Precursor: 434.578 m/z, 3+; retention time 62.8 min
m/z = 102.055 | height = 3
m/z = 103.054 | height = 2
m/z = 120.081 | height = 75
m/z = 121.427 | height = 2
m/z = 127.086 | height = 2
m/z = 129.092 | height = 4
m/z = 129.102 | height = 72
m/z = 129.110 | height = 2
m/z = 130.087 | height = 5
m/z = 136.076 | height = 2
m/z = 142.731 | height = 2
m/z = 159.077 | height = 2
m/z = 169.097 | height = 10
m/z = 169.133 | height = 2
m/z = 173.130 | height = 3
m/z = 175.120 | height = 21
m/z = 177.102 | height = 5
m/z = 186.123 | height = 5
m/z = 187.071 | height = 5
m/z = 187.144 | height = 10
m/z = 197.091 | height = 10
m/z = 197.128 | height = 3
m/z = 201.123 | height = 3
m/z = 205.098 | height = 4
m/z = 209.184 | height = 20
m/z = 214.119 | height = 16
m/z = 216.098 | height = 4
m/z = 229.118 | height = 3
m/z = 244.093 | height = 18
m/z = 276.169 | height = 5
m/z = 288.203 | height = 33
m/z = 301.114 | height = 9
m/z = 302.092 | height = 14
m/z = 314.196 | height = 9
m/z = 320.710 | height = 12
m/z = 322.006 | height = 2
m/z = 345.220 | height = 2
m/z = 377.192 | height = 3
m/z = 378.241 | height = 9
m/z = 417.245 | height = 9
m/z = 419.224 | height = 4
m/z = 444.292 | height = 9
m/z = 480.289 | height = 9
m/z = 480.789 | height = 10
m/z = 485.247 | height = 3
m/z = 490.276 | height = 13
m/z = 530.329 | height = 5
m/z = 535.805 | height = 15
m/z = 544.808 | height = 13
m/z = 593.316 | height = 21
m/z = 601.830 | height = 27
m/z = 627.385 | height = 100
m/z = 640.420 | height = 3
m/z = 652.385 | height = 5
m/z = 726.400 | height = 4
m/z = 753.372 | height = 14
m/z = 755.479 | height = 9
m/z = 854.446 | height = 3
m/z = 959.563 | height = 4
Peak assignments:
mz,ion
175.120,y1 +R
288.203,y2 +L
417.245,y3 +E
530.329,y4 +I
627.385,y5 +P
314.196,y5 2+
755.479,y6 +K
378.241,y6 2+
959.563,y8 +GF
480.289,y8 2+
544.808,y9 2+ +E
601.830,y10 2+ +N
214.119,b2 +VN
535.805,y9-H2O 2+
593.316,y10-NH3 2+
197.091,b2-NH3
186.123,a2
159.077,int EG-CO
177.102,int GF-CO
187.071,int EG
205.098,int GF
216.098,int NE-CO
244.093,int NE
276.169,int FK
301.114,int NEG
102.055,imm E
120.081,imm F
480.789,y8 2+ isotope
Sequence: VNEGFKPIELR
Est. probability: 99%
Theoretical neutral mass: 1300.7139 Da
Matched intensity: 66%
Protein: General stress protein (BSQ49_08175, A0A3Q8CDS3)
Location: 102-112
Residues whose order the peaks leave open: G4-F5

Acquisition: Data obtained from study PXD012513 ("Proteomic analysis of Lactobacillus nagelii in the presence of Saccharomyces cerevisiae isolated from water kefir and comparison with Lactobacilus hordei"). Experimental condition: organism: Liquorilactobacillus hordei; strain: TMW 1.1822; material: whole culture cells; treatment: none (single culture); time: 10 hour; medium: water kefir medium. The digestion used trypsin. Recorded with HCD fragmentation (instrument: Q Exactive HF).